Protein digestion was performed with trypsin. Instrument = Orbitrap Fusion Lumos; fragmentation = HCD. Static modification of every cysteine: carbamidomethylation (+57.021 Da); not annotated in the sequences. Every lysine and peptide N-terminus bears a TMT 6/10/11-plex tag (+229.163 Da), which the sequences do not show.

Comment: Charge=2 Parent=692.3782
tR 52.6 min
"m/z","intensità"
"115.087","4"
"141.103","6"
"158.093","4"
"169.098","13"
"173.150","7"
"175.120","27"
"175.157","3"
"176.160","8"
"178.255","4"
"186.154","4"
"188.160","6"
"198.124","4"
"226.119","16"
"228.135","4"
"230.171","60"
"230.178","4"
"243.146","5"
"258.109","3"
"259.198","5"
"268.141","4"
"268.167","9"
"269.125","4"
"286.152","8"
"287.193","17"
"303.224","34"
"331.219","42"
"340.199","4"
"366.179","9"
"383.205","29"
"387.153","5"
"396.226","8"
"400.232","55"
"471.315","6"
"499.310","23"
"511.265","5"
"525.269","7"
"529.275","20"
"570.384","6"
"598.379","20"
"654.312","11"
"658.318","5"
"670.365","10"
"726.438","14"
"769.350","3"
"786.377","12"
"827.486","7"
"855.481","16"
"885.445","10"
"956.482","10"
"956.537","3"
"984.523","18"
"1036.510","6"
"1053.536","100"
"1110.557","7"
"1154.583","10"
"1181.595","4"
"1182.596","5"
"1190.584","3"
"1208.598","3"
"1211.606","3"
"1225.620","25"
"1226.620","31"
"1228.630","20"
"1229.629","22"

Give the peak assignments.
175.120: y_1, 400.232: y_3, 529.275: y_4, 658.318: y_5, 786.377: y_6, 885.445: y_7, 956.482: y_8, 1053.536: y_9, 331.219: b_1, 499.310: b_3, 598.379: b_4, 726.438: b_5, 855.481: b_6, 984.523: b_7, 158.093: y_1-NH3, 286.152: y_2-NH3, 383.205: y_3-NH3, 511.265: y_4-H2O, 769.350: y_6-NH3, 1036.510: y_9-NH3, 303.224: a_1, 471.315: a_3, 570.384: a_4, 827.486: a_6, 141.103: internal-PA-CO, 169.098: internal-PA, 198.124: internal-PQ-CO, 226.119: internal-PQ, 228.135: internal-VQ, 258.109: internal-QE, 268.167: internal-PAV, 387.153: internal-QEE, 396.226: internal-PAVQ, 525.269: internal-PAVQE, 654.312: internal-PAVQEE, 230.171: whole tag

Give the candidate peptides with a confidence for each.
TPAVQEEPQR
ID confidence: high, 99%

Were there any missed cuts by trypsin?
None present.

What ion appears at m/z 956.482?
Ion: y_8. m/z: 956.482. Corresponds to the last 8 residues (AVQEEPQR), charge 1+.

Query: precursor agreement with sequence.
Since the calculated m/z is 692.3751, the error works out to +4.5 ppm.